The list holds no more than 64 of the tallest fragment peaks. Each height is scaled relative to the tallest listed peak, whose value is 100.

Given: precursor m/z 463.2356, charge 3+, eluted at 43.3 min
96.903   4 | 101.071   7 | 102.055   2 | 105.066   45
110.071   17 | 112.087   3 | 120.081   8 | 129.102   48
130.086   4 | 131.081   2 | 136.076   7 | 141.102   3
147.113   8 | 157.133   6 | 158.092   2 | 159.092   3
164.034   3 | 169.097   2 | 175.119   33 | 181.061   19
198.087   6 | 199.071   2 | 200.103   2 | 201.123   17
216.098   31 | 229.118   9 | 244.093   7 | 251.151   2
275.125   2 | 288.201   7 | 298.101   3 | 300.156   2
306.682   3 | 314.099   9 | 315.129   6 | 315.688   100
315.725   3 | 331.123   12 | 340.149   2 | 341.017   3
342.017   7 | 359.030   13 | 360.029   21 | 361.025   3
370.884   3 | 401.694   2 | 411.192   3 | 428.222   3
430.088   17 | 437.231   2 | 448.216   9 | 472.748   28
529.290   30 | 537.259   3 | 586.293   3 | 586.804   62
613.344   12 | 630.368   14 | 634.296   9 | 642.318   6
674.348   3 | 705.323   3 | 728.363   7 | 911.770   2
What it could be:
  SQDLAQDPTTRR, high, 99%
Modifications: none | Formula: C55H94N20O22 | Calculated monoisotopic mass: 1386.6852 Da | Intensity explained: 58% | Bond coverage: 6 of 11 | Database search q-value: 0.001 | Observed mass: 1386.685 Da
Annotation:
175.119  y1
630.368  y5
315.688  y5^2
437.231  y7^2
472.748  y8^2
529.290  y9^2
586.804  y10^2
216.098  b2
331.123  b3
158.092  y1-17
613.344  y5-17
306.682  y5-18^2
728.363  y6-17
428.222  y7-18^2
642.318  y11-17^2
198.087  b2-18
199.071  b2-17
314.099  b3-17
200.103  int AQ
201.123  int DL-28
229.118  int DL
244.093  int QD
300.156  int DLA
315.129  int AQD
101.071  imm. Q
112.087  imm. R-17

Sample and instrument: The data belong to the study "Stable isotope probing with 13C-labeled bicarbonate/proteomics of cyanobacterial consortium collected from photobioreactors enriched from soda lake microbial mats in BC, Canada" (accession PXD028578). The sample is from Phormidium sp. OSCR. Experimental condition: material: cell pellet; treatment: 13C-bicarbonate (2% 13C); setting: stirred photobioreactor, 16:8 h light:dark. Protease: trypsin. Acquisition: HCD on Q Exactive.